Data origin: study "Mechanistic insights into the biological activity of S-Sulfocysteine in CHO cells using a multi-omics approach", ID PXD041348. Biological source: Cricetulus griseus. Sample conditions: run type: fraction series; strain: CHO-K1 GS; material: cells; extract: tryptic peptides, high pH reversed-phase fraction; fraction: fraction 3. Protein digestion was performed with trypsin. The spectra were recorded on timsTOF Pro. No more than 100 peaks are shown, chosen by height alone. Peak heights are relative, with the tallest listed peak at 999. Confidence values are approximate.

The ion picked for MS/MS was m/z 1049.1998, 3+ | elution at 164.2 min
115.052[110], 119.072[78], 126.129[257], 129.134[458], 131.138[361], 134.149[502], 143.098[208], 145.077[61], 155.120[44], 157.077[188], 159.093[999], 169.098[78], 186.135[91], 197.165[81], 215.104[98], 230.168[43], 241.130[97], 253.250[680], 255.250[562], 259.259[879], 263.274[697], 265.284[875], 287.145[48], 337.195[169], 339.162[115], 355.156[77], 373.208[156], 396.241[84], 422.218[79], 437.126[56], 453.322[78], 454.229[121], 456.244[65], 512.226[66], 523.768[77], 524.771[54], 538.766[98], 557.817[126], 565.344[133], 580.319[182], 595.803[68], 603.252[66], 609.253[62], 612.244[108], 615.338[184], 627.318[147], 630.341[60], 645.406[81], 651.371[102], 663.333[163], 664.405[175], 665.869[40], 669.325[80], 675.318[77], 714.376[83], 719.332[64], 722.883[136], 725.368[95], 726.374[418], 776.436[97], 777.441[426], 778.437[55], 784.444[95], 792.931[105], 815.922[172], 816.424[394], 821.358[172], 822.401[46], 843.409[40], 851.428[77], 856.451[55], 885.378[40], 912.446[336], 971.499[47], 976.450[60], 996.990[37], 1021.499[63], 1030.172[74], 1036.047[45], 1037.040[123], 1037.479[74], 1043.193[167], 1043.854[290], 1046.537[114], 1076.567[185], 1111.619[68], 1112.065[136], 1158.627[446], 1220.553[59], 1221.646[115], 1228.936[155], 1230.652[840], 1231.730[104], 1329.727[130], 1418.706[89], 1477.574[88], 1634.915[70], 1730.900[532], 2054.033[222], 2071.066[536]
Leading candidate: [TMTpro]-TGLSNPDGLAVDWVGGNLYWC[Carbamidomethyl]DK[TMTpro]
Estimated confidence: fairly confident
Chemical formula: C129[13C]14H215N31[15N]4O42S
Calculated mass: 3144.5836 Da
Share of listed intensity explained: 33%
Bond coverage: 8 of 22
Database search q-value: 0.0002
Order not shown by the fragments: T1-N5, P6-G8, L9-A10, W13-L18, C21-K23
Peak assignments: 126.129 is reporter, 129.134 is reporter, 131.138 is reporter, 134.149 is reporter, 159.093 is immonium W, 454.229 is internal PDGLA, 726.374 is y3, 777.441 is b5, 851.428 is y11(2+), 912.446 is y4, 971.499 is b7-H2O, 1043.193 is p-H2O(3+), 1046.537 is b8, 1230.652 is b10, 1329.727 is b11, 2054.033 is b18-NH3, 2071.066 is b18